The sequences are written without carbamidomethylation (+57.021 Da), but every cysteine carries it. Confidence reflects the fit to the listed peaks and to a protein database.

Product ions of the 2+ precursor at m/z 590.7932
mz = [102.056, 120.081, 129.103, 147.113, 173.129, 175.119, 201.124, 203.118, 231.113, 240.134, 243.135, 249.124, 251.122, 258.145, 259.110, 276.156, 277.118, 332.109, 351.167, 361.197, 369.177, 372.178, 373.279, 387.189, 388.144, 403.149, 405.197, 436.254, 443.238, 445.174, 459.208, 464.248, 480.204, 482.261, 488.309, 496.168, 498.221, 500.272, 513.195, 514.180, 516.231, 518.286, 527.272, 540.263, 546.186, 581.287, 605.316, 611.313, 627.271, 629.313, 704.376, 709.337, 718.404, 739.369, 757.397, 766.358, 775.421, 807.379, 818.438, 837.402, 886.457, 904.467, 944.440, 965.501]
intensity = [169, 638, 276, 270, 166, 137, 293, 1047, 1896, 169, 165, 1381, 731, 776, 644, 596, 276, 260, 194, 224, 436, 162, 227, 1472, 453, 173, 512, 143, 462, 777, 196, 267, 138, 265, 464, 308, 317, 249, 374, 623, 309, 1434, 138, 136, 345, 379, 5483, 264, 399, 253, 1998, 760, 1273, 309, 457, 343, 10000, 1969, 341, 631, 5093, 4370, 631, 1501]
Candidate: EFEGLSLEEK
Probability correct: 0.99
Mods: none
Formula: C52H81N11O20
Calculated monoisotopic mass: 1179.5659 Da
Precursor mass error: +5.0 ppm
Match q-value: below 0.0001
Protein match: P-type Ca(2+) transporter (BN1205_025160, B6KJD0)
Location: 721-730
Species: Toxoplasma gondii
Residues the ladder does not order: E1-F2
Peak identities:
102.06	a1
120.08	immonium F
129.10	y1-H2O
147.11	y1
173.13	int(LS-CO)
201.12	int(LS)
243.14	int(LE)
249.12	a2
258.15	y2-H2O
259.11	b2-H2O
276.16	y2
277.12	b2
372.18	int(LEE)
387.19	y3-H2O
405.20	y3
445.17	b4-H2O
459.21	int(SLEE)
500.27	y4-H2O
518.29	y4
605.32	y5
718.40	y6
775.42	y7
886.46	y8-H2O
904.47	y8

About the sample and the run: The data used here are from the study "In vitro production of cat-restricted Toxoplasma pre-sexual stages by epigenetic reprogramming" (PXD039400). The study's record names Homo sapiens and Toxoplasma gondii RH. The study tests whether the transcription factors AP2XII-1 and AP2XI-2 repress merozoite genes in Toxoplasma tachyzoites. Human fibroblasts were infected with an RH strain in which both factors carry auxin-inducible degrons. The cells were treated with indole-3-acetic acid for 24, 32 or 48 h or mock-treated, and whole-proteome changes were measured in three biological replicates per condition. Conditions of this sample: strain: RH AP2XII-1 mAID / AP2XI-2 mAID; material: infected human foreskin fibroblast cells; genotype: AP2XII-1 and AP2XI-2 conditional double knockdown (auxin-inducible degron); treatment: indole-3-acetic acid (AP2 depletion); time: 48 h; medium: DMEM with 10% fetal bovine serum. The protein sample was treated with trypsin for digestion. Measured on Q Exactive HF.